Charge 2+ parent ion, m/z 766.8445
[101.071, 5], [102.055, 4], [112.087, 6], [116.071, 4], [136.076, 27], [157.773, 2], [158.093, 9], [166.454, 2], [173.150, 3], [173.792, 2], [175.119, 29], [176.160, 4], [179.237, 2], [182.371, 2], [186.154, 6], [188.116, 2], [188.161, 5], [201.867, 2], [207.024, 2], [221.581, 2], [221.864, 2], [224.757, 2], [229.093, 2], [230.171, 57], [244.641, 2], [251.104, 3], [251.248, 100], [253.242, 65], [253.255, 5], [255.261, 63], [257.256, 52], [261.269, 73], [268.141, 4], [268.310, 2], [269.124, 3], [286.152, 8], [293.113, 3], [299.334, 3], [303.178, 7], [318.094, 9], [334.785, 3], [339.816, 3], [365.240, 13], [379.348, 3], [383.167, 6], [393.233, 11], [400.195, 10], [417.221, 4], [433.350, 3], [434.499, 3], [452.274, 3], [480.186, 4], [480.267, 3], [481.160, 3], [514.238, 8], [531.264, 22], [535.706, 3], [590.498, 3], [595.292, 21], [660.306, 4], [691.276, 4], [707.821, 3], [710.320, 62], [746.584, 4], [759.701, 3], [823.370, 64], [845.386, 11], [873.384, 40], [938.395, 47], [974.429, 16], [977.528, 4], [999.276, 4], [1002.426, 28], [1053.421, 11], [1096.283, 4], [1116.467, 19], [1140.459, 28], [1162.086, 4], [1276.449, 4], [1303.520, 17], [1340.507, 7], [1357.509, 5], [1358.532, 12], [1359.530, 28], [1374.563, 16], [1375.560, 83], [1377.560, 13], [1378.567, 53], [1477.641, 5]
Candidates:
1. [TMT6plex]-YSDDYENNQR, 99%
Mods: a TMT 6/10/11-plex tag on the N-terminus; Calculated mass: 1531.6742 Da; Mass error: +0.2 ppm; Bond coverage: 9 of 9; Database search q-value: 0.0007; Protein: Mitochondria-eating protein (MGAL_10B062351, A0A8B6E895); Protein positions: 343-352; Taxon: Mytilus galloprovincialis; Precursor neutral mass: 1531.674 Da
Fragment annotation:
823.37  y6
710.32  b4
230.17  intact tag
938.40  y7
873.38  b5
175.12  y1
1140.46  y9
1002.43  b6
136.08  Imm-Y
531.26  y4
595.29  b3
1116.47  b7
974.43  a6
365.24  a1
1053.42  y8
393.23  b1
845.39  a5
400.20  y3-17
158.09  y1-17
318.09  int(SDD)
286.15  y2-17
514.24  y4-17
303.18  y2
112.09  Imm-R-17
101.07  Imm-Q
417.22  y3
102.06  Imm-E
660.31  y5
480.27  b2
481.16  int(SDDY)
452.27  a2

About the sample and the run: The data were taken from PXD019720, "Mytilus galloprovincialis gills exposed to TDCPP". The sample material stems from Mytilus galloprovincialis. Cleaved with trypsin. Instrument used: LTQ Orbitrap Elite.